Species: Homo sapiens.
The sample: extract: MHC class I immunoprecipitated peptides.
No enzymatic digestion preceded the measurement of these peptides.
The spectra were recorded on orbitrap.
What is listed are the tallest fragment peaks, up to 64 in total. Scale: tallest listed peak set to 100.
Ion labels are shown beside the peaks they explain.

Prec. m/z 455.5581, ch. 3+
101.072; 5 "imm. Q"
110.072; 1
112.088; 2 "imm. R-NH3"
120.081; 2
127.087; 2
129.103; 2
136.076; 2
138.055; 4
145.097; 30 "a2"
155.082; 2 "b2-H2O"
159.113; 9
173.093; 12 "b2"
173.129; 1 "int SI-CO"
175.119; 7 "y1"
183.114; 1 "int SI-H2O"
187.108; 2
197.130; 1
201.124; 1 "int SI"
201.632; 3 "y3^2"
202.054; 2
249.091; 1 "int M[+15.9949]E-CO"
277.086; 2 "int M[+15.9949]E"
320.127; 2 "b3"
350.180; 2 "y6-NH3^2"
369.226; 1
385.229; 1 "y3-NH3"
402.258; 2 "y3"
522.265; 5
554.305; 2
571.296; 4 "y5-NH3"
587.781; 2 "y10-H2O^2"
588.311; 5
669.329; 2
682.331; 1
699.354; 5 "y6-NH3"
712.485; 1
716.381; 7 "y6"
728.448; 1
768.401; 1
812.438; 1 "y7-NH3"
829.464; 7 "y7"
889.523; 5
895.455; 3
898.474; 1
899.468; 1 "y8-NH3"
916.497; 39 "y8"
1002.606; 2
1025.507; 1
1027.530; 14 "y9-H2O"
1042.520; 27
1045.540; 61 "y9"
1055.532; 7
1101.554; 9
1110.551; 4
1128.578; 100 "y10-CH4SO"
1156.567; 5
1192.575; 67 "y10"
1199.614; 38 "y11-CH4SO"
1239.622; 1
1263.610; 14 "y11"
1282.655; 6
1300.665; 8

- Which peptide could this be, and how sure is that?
  TAM[+15.9949]ESIQGEARR, probability 99%

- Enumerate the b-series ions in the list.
  b2 and b3.

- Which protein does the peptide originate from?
  Phosphatidylinositol 4-phosphate 5-kinase type-1 alpha (PIP5K1A, Q99755), residues 362 to 373 (shared; other genes: 1).

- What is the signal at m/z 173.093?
  m/z 173.093 is due to b2, that is, the first 2 residues (TA), charge 1+.

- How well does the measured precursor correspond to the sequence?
  By calculation the m/z is 455.5577, which means an error of +0.8 ppm.